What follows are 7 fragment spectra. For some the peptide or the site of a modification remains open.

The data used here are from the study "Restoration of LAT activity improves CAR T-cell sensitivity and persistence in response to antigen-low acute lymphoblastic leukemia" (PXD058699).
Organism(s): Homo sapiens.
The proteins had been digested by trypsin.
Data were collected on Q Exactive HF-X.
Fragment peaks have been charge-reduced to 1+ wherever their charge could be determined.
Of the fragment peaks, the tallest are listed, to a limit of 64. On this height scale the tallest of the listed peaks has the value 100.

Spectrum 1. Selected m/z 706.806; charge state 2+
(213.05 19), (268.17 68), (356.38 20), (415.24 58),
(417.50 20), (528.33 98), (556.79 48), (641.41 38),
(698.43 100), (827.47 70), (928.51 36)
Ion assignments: y2+ at 268.17, y3+ at 415.24, y4+ at 528.33, y5+ at 641.41, y6+ at 698.43, y7+ at 827.47, y8+ at 928.51, y10-H3PO4++ at 556.79
Possible peptides: {"SDS[Phospho]DTEGLLFSR[Label:13C(6)]": 0.80, "S[Phospho]DSDTEGLLFSR[Label:13C(6)]": 0.15}
The site of the modification is ambiguous.
Taxon: Homo sapiens

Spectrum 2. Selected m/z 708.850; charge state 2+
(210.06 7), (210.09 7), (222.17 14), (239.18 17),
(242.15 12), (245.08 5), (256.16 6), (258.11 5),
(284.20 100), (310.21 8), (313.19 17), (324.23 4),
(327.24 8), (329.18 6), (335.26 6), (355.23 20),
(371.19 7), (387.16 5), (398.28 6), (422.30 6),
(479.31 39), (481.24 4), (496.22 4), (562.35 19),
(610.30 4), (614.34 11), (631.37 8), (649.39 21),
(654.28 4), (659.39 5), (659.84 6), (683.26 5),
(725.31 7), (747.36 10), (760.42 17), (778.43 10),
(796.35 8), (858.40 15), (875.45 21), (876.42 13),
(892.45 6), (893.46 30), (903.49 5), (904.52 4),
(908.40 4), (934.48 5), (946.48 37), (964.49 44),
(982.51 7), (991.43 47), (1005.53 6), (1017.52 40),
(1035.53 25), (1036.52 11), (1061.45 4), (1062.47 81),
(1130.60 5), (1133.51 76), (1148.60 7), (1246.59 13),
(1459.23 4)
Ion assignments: y2+ at 222.17, y3+ at 335.26, y4+ at 422.30, y5+ at 479.31, y7+ at 747.36, y9+ at 991.43, y9++ at 496.22, y10+ at 1062.47, y11+ at 1133.51, y12+ at 1246.59, b3+ at 284.20, b4+ at 355.23, y6-H3PO4+ at 562.35, y7-H3PO4+ at 649.39, y8-H3PO4+ at 778.43, y8-H2O+ at 858.40, y9-H3PO4+ at 893.46, y10-H3PO4+ at 964.49, y11-H3PO4+ at 1035.53, y12-H3PO4+ at 1148.60, a4+ at 327.24, int. DE at 245.08, int. LAA at 256.16, int. AAD at 258.11, int. GSIA at 329.18, int. LAAD at 371.19, int. AADE at 387.16, y11-H3PO4+ iso1 at 1036.52
Possible peptides: {"GILAADEST[Phospho]GSIAK[Label:2H(4)]": 0.55, "GILAADES[Phospho]TGSIAK[Label:2H(4)]": 0.45}
The site of the modification is ambiguous.
Taxon: Homo sapiens

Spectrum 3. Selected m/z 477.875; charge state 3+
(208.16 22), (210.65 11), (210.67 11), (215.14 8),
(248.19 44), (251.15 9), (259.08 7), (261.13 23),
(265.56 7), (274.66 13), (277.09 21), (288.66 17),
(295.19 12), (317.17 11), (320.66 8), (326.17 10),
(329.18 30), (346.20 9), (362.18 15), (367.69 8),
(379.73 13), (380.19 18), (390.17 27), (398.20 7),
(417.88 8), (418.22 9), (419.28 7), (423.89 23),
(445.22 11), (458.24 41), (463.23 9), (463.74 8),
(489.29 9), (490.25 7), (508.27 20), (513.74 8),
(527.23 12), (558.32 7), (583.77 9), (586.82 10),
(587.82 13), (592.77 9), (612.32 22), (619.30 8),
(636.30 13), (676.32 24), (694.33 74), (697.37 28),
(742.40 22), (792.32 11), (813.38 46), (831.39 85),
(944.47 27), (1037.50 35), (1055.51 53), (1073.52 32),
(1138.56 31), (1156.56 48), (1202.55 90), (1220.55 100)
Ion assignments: y2+ at 208.16, y3+ at 295.19, b2+ at 261.13, b3+ at 390.17, b5++ at 320.66, y6-H3PO4+ at 508.27, y8-H3PO4+ at 694.33, y9-H3PO4+ at 831.39, y10-H3PO4+ at 944.47, y11-H3PO4+ at 1073.52, y12-H3PO4+ at 1220.55, b3-CH4SO+ at 326.17, prec-H3PO4+++ at 445.22, int. ELH-H2O at 362.18, int. ELH at 380.19, int. M[Oxidation]ELH at 527.23
Possible peptides: {"LM[Oxidation]ELHGEGS[Phospho]SSGK[Label:2H(4)]": 0.75, "LM[Oxidation]ELHGEGSS[Phospho]SGK[Label:2H(4)]": 0.25}
The site of the modification is ambiguous.
Taxon: Homo sapiens

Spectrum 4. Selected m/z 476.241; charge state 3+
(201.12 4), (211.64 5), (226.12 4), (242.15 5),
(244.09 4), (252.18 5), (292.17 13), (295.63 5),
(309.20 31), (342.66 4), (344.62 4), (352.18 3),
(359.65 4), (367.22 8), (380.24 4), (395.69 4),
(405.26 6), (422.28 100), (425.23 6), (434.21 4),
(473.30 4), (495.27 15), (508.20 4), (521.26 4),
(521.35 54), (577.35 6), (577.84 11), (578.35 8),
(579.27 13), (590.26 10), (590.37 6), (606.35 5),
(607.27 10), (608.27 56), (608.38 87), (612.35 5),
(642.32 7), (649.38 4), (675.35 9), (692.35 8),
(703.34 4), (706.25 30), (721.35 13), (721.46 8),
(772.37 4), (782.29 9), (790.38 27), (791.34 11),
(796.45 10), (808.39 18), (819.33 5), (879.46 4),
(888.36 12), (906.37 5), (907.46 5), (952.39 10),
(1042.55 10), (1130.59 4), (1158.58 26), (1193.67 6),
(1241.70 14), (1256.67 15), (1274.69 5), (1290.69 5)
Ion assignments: y2+ at 309.20, y3+ at 422.28, y3++ at 211.64, y4+ at 521.35, y5+ at 608.38, b6+ at 706.25, b7+ at 819.33, b8+ at 906.37, y2-NH3+ at 292.17, y3-NH3+ at 405.26, y10-H3PO4++ at 577.84, y11-H3PO4+ at 1241.70, b3-H3PO4+ at 244.09, b6-H3PO4+ at 608.27, b6-H2O++ at 344.62, b7-H3PO4+ at 721.35, b8-H3PO4+ at 808.39, b8-H2O+ at 888.36, b9-H3PO4+ at 907.46, a7+ at 791.34, int. LS at 201.12, int. IQ at 242.15
Possible peptides: {"SSS[Phospho]R[Label:13C(6)]SDLSVIQR[Label:13C(6)]": 0.60, "SSSR[Label:13C(6)]S[Phospho]DLSVIQR[Label:13C(6)]": 0.20, "S[Phospho]SSR[Label:13C(6)]SDLSVIQR[Label:13C(6)]": 0.10, "SS[Phospho]SR[Label:13C(6)]SDLSVIQR[Label:13C(6)]": 0.05}
The site of the modification is ambiguous.
Taxon: Homo sapiens

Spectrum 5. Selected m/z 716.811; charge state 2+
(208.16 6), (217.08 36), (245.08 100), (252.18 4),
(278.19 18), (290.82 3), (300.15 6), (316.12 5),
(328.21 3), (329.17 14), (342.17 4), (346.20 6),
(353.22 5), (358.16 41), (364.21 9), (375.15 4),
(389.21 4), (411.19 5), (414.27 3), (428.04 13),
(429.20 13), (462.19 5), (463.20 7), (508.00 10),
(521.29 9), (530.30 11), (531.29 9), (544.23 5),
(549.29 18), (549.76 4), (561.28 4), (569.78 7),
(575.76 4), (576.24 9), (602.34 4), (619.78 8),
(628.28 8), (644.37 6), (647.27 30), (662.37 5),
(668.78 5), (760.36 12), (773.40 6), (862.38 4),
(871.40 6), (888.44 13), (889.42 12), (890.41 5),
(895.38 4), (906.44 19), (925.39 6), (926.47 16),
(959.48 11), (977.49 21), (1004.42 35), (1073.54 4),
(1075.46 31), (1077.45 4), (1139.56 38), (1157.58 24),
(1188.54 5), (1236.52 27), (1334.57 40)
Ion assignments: y2+ at 208.16, y3+ at 375.15, y4+ at 462.19, y5+ at 576.24, y6+ at 647.27, y7+ at 760.36, y8+ at 889.42, y9+ at 1004.42, y10+ at 1075.46, y11+ at 1188.54, b2+ at 245.08, b3+ at 358.16, b4+ at 429.20, b5+ at 544.23, y4-H3PO4+ at 364.21, y6-H3PO4+ at 549.29, y7-H3PO4+ at 662.37, y8-H2O+ at 871.40, y9-H3PO4+ at 906.44, y10-H3PO4+ at 977.49, b4-H2O+ at 411.19, a2+ at 217.08, int. LAD at 300.15, int. ADE at 316.12
Possible peptides: {"DELADEIANSS[Phospho]GK[Label:2H(4)]": 0.75, "DELADEIANS[Phospho]SGK[Label:2H(4)]": 0.25}
The site of the modification is ambiguous.
Taxon: Homo sapiens

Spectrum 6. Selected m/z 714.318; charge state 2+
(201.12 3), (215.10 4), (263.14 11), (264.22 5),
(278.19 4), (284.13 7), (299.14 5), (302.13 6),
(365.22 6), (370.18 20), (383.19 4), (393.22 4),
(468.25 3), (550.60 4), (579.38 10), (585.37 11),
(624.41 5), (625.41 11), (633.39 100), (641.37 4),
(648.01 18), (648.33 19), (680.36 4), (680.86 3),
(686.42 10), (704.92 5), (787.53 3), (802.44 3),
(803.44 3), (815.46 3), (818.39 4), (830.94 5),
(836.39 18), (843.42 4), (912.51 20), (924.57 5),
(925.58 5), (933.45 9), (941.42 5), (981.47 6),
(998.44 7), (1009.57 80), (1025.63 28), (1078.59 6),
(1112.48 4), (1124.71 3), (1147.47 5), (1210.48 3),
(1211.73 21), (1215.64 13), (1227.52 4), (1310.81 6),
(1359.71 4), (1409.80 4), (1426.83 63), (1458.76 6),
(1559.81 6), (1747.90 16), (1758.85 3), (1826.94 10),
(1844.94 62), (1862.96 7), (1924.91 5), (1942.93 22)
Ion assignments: y2+ at 278.19, y3+ at 365.22, y5+ at 641.37, y7+ at 941.42, y8+ at 998.44, y9+ at 1112.48, y10+ at 1227.52, b2+ at 201.12, y10-NH3+ at 1210.48
Possible peptides: {"SLDNGGY[Phospho]YISPR[Label:13C(6)]": 0.70, "SLDNGGYYIS[Phospho]PR[Label:13C(6)]": 0.15}
The site of the modification is ambiguous.
Taxon: Homo sapiens

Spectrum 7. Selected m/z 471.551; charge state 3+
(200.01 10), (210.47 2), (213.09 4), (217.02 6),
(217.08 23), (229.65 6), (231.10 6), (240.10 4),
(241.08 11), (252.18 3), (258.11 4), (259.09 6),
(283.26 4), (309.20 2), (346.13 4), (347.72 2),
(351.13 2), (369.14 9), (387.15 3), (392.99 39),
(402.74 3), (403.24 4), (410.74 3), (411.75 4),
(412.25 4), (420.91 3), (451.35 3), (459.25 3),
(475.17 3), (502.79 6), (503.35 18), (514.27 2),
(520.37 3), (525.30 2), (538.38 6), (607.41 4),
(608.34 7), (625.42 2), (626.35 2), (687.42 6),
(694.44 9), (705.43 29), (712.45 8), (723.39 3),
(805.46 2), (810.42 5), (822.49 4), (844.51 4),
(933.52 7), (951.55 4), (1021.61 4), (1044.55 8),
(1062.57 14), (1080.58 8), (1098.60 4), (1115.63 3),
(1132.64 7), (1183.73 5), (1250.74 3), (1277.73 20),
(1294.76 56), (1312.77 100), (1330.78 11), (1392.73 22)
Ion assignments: y2+ at 283.26, y6+ at 723.39, y7+ at 810.42, b2+ at 217.08, b3+ at 346.13, b4+ at 475.17, y4-H3PO4+ at 451.35, y5-H3PO4+ at 538.38, y6-H3PO4+ at 625.42, y7-H3PO4+ at 712.45, y10-H3PO4+ at 1098.60
Possible peptides: {"SEEEQSSSS[Phospho]VK[Label:2H(4)]K[Label:2H(4)]": 0.55, "SEEEQSSS[Phospho]SVK[Label:2H(4)]K[Label:2H(4)]": 0.25, "SEEEQSS[Phospho]SSVK[Label:2H(4)]K[Label:2H(4)]": 0.10}
The site of the modification is ambiguous.
Taxon: Homo sapiens